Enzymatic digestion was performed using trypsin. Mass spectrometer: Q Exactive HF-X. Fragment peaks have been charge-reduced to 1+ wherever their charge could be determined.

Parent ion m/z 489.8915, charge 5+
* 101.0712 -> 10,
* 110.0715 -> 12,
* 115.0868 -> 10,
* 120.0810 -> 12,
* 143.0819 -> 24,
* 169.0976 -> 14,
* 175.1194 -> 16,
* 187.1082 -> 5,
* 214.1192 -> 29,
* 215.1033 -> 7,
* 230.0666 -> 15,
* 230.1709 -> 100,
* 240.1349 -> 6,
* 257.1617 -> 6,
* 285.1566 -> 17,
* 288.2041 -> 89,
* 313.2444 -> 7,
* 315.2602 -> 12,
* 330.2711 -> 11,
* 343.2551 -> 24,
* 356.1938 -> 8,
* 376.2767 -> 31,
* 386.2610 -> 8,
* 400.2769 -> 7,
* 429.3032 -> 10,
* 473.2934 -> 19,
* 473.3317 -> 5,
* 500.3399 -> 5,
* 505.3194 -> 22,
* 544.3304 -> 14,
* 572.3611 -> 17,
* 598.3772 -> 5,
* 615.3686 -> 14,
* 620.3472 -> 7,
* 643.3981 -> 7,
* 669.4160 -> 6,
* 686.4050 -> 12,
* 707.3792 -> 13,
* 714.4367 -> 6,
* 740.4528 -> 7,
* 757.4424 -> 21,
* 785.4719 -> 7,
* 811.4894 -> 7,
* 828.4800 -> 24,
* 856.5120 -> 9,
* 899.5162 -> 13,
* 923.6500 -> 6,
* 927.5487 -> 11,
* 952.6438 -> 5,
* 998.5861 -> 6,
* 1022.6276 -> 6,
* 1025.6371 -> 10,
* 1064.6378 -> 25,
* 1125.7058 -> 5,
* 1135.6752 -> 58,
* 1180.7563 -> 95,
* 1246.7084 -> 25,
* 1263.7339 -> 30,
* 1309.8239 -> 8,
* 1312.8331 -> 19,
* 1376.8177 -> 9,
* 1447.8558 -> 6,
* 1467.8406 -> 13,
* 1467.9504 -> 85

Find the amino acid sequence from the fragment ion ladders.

Since the precursor at m/z 489.8915 has charge 5+, its neutral mass is 2444.421 Da.

The y-ion series, read from the C-terminus, with a start of 19.018 (water plus a proton):
y1 376.2767: +357.2589 = K(+229.16)
y2 505.3194: +129.0427 = E
y3 620.3472: +115.0278 = D
y4 707.3792: +87.0320 = S
y5 1064.6378: +357.2586 = K(+229.16)
y6 1135.6752: +71.0374 = A
y7 1263.7339: +128.0587 = Q
y8 1376.8177: +113.0838 = L/I
y9 1447.8558: +71.0381 = A
Final y -> MH+: 997.57 = a gap, not read here

Take a proton (1.007) as the start and read the b series from the N-terminus:
b2 215.1033: +214.0960 = possibly D + V (order not shown)
b3 572.3611: +357.2578 = K(+229.16)
b4 643.3981: +71.0370 = A
b5 714.4367: +71.0386 = A
b6 785.4719: +71.0352 = A
b7 856.5120: +71.0401 = A
b8 927.5487: +71.0367 = A
b9 998.5861: +71.0374 = A

So far the sequence reads (214.0960 Da)K[TMT6plex]AAAAAAALQAK[TMT6plex]SDEK[TMT6plex], with masses in place of the unread parts. Read L as L or I.

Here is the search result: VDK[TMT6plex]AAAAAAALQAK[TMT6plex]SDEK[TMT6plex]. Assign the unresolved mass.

214.0960: VD, 214.095 by calculation
Peptide mass: 2444.421 Da (calculated).

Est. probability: 0.99
Fragment annotation: 230.1709 -> whole tag, 1135.6752 -> y6, 376.2767 -> y1, 1263.7339 -> y7, 214.1192 -> internal-AAA, 1246.7084 -> y7-NH3, 1064.6378 -> y5, 505.3194 -> y2, 572.3611 -> b3, 285.1566 -> internal-AAAA, 544.3304 -> internal-DK[TMT6plex]A, 615.3686 -> internal-DK[TMT6plex]AA, 707.3792 -> y4, 927.5487 -> b8, 101.0712 -> immonium Q, 856.5120 -> b7, 1376.8177 -> y8, 785.4719 -> b6, 215.1033 -> b2, 643.3981 -> b4, 620.3472 -> y3, 998.5861 -> b9, 1447.8558 -> y9, 714.4367 -> b5, 500.3399 -> internal-K[TMT6plex]AA, 187.1082 -> a2